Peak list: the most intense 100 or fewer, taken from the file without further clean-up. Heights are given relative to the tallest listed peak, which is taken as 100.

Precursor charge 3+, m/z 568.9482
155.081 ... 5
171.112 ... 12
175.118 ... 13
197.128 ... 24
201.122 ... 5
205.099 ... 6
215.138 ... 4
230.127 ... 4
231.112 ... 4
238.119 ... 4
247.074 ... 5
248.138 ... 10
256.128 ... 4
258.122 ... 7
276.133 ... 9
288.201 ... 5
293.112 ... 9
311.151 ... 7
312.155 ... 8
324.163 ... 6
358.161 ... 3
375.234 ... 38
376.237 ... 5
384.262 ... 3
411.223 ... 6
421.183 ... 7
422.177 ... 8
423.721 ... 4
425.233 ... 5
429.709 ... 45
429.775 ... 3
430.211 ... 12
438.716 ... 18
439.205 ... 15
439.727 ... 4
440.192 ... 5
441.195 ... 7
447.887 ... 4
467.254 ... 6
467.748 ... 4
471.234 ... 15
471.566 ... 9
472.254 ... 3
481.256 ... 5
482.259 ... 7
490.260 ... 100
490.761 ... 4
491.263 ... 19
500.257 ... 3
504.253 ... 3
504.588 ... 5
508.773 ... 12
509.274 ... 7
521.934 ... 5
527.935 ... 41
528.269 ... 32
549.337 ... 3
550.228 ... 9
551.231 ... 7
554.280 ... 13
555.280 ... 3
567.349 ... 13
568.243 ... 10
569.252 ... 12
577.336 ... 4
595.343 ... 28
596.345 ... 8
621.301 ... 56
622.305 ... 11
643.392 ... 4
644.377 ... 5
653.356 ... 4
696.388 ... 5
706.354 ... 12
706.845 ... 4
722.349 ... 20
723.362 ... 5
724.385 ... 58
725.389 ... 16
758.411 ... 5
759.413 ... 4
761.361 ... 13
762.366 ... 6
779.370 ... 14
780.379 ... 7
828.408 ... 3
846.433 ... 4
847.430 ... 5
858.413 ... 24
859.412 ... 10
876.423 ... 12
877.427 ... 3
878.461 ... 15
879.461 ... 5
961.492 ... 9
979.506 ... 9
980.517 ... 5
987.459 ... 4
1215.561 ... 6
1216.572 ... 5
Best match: (+57.02)-AVLMDLEPGTMDSLR - doubtful; else (+57.02)-AVLMDLEPGTMDSIR - doubtful
Observed mass: 1703.823 Da
Annotation under the best match:
155.08: internal-PG
175.12: y1
201.12: internal-SL
238.12: internal-PGT-H2O
247.07: internal-MD
256.13: internal-PGT
288.20: y2
311.15: y5++
358.16: internal-DLE
375.23: y3
376.24: y3 isotope
429.71: y8-H2O++
430.21: y8-H2O++ isotope
438.72: y8++
472.25: b4
490.26: y4
491.26: y4 isotope
621.30: y5
622.31: y5 isotope
722.35: y6
761.36: y7-H2O
762.37: y7-H2O isotope
779.37: y7
780.38: y7 isotope
858.41: y8-H2O
859.41: y8-H2O isotope
876.42: y8
877.43: y8 isotope
987.46: y9-H2O
1215.56: b11
1216.57: b11 isotope

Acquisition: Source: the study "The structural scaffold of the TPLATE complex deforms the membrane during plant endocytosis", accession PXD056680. Taxon: Arabidopsis thaliana. Proteolytic enzyme: trypsin.